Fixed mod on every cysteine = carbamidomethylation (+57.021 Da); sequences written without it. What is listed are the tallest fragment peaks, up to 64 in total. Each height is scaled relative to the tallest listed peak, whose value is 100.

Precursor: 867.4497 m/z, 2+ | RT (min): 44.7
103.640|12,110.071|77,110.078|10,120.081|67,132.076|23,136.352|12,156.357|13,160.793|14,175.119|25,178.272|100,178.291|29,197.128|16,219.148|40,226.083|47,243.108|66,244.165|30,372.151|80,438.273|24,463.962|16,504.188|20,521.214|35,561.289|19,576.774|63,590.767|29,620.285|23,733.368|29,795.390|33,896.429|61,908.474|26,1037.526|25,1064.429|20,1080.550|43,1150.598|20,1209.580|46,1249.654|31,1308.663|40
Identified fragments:
* 244.165 = y2
* 561.289 = y5
* 795.390 = y7
* 908.474 = y8
* 1037.526 = y9
* 1150.598 = y10
* 1249.654 = y11
* 243.108 = b2
* 372.151 = b3
* 226.083 = b2-NH3
* 120.081 = imm. F
Plausible peptides:
1. NQEIVIEISFETSPK (99%)
Share of listed intensity explained: 35%
Backbone bonds with an ion: 9 of 14
Observed mass: 1732.885 Da
Residues the ladder does not order: N1-Q2, S9-F10, E11-S13, P14-K15

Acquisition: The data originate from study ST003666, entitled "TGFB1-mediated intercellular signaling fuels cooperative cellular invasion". The sample was taken from Homo sapiens. Experimental condition: material: conditioned medium; strain: follower subpopulation. Proteins were digested with trypsin. Tandem mass spectra were obtained on Thermo Orbitrap Fusion Lumos Tribrid by means of HCD fragmentation.